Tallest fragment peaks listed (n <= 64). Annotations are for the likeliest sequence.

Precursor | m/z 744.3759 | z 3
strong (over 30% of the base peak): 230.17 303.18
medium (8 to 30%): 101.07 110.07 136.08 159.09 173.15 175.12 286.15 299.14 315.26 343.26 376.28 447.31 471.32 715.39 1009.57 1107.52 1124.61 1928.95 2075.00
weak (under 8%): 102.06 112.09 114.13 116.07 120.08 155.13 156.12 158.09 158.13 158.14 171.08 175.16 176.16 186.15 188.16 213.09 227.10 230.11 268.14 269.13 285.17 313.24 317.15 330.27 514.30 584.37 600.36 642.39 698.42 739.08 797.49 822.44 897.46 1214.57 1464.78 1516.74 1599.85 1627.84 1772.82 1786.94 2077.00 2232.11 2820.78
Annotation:
- imm. Q, 101.07
- imm. E, 102.06
- imm. R-NH3, 112.09
- imm. Y, 136.08
- y1-NH3, 158.09
- imm. W, 159.09
- y1, 175.12
- intact tag, 230.17
- y2-H2O, 285.17
- y2-NH3, 286.15
- y2, 303.18
- a1, 315.26
- b1, 343.26
- b2, 471.32
- b3, 600.36
- b4, 715.39
- int. DK[TMT6plex]YW, 822.44
- b7, 1107.52
- y6, 1124.61
- b8, 1464.78
- y9, 1516.74
- a9, 1599.85
- b9, 1627.84
- b11, 1928.95
First choice: [TMT6plex]-IQEDYNDK[TMT6plex]YWDQR (99%)
Elemental formula: C94[13C]8H149N23[15N]2O31
Explained intensity: 65%
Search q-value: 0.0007
From protein: Gamma-tubulin complex component 2 (TUBGCP2, Q9BSJ2)
Location: 419-431

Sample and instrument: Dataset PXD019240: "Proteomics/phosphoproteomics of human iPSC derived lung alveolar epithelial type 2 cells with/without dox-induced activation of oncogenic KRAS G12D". Source organism: Homo sapiens. Sample details: strain: iPSC line with NKX2-1 GFP and SFTPC tdTomato reporters; material: iPSC-derived alveolar epithelial type 2 cells; genotype: doxycycline-inducible KRAS G12D in AAVS1; extract: whole proteome; tmt mix: doxycycline vs vehicle. Protease: trypsin. Note that the instrument was Q Exactive HF-X. Charge deconvolution was applied to those fragments whose charge was readable.